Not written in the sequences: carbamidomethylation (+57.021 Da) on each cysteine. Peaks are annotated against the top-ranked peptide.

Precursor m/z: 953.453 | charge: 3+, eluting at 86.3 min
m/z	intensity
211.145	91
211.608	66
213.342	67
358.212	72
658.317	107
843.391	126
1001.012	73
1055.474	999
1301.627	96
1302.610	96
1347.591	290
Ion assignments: y(6) at 658.317, y(8) +GQ at 843.391, y(10) +PD at 1055.474, y(12) +FV at 1301.627, b(14) at 1347.591, int PI at 211.145, int PIF at 358.212
Suggested sequence: LAHAATGEGGFGYDPIFVPDGQPAGEER
Conf.: uncertain
Alternative assignments: none
Observed mass: 2857.337 Da

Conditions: Taxon: Microbacterium sp. Experimental condition: strain: Viu2A. Digestion was done with trypsin. Which instrument? Q Exactive HF.